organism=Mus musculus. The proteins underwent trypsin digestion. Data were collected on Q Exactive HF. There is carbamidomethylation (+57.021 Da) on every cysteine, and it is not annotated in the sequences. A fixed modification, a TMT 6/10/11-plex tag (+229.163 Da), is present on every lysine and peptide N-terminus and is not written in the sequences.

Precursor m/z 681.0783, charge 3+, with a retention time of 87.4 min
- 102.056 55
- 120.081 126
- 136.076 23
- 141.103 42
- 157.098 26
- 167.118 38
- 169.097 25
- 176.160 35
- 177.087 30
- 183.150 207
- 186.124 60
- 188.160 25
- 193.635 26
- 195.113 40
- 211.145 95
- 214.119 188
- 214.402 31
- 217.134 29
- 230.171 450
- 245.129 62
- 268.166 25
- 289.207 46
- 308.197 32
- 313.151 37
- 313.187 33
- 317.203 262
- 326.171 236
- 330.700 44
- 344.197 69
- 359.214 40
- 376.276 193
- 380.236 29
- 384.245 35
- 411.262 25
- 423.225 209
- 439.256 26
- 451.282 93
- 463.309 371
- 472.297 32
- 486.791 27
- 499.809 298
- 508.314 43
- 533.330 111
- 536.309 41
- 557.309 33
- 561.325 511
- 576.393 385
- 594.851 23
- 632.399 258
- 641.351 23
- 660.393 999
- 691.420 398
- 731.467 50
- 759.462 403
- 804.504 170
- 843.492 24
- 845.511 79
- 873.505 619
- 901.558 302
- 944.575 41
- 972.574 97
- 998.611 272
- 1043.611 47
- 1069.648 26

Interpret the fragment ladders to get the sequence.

Precursor: m/z 681.0783; charge: 3+; neutral mass: 2040.213 Da.

For the y series, read from the C-terminus and start from water plus a proton (19.018):
y1 376.276: +357.258 = K(+229.16)
y2 463.309: +87.033 = S
y3 576.393: +113.084 = L/I
y4 691.420: +115.027 = D
y5 804.504: +113.084 = L/I
y6 901.558: +97.054 = P
y7 998.611: +97.053 = P
y8 1069.648: +71.037 = A
Final y -> MH+: 971.57 = an unread stretch

From the N-terminus, the b series, with one proton (1.007) as its origin:
b1 317.203: +316.196 = S with the terminal +229.16
b3 561.325: +244.122 = a gap that may be F + P, or L/I + M (this step gives no order)
b4 660.393: +99.068 = V
b5 759.462: +99.069 = V
b6 873.505: +114.043 = N
b7 972.574: +99.069 = V
b8 1043.611: +71.037 = A

The steps fix S[244.122 Da]VVNVAPPLDLSK, where a mass stands for residues that they leave open. Leu and Ile weigh the same, so both are written L.

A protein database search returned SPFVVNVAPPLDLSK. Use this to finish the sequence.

244.122: PF, 244.121 by calculation
The peptide's calculated mass is 2040.203 Da.

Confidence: firm, 99%
Annotated peaks:
immonium F: 120.081
AP-28 internal: 141.103
PP-28 internal: 167.118
AP internal: 169.097
PL-28 internal: 183.150
VN-28 internal: 186.124
PP internal: 195.113
PL internal: 211.145
VN internal: 214.119
PF-28 internal: 217.134
tag ion: 230.171
PF internal: 245.129
VAP internal: 268.166
a_1: 289.207
PPL internal: 308.197
VVN internal: 313.187
b_1: 317.203
PLD internal: 326.171
PFV internal: 344.197
y_1: 376.276
PPLD internal: 423.225
PLDL internal: 439.256
y_6(2+): 451.282
y_2: 463.309
y_7(2+): 499.809
a_3: 533.330
PPLDL internal: 536.309
PFVVN internal: 557.309
b_3: 561.325
y_3: 576.393
a_4: 632.399
b_4: 660.393
y_4: 691.420
a_5: 731.467
b_5: 759.462
y_5: 804.504
a_6: 845.511
b_6: 873.505
y_6: 901.558
a_7: 944.575
b_7: 972.574
y_7: 998.611
b_8: 1043.611
y_8: 1069.648